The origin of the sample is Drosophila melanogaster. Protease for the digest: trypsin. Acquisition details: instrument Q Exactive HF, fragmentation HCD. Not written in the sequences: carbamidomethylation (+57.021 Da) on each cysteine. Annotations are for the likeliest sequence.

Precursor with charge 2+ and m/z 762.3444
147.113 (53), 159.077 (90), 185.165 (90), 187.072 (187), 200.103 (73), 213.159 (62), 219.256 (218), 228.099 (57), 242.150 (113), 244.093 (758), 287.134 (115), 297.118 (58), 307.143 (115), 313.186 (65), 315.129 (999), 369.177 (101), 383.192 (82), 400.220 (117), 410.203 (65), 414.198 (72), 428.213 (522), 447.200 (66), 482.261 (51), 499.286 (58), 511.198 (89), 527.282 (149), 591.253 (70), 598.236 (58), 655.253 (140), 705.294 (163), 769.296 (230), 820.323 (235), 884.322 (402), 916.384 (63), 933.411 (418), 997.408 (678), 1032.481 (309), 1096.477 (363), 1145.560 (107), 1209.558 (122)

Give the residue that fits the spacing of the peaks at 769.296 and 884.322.
The two peaks differ by 115.026; this matches aspartate (D), residue mass 115.027.

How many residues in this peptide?
15 residues in total.

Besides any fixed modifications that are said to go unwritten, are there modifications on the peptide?
Yes. The peptide carries the following: oxidation on M13.

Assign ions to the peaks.
147.113 y1 +K | 307.143 y2 +C | 511.198 y4 +GM(+15.99) | 598.236 y5 +S | 655.253 y6 +G | 769.296 y7 +N | 884.322 y8 +D | 997.408 y9 +I | 1096.477 y10 +V | 1209.558 y11 +L | 187.072 b2 +DA | 244.093 b3 +G | 315.129 b4 +A | 428.213 b5 +L | 527.282 b6 +V | 447.200 y4-CH4SO | 591.253 y6-CH4SO | 705.294 y7-CH4SO | 820.323 y8-CH4SO | 933.411 y9-CH4SO | 1032.481 y10-CH4SO | 1145.560 y11-CH4SO | 297.118 b4-H2O | 410.203 b5-H2O | 159.077 a2 | 287.134 a4 | 400.220 a5 | 499.286 a6 | 185.165 int. LV-CO | 200.103 int. AGA | 213.159 int. LV | 242.150 int. GAL | 313.186 int. AGAL

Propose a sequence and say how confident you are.
DAGALVIDNGSGM(+15.99)CK [0.99]

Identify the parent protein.
Actin, indirect flight muscle (Act88F, P83967), residues 5 to 19.

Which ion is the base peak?
Ion: b4. m/z: 315.129. Corresponds to the first 4 residues (DAGA), charge 1+.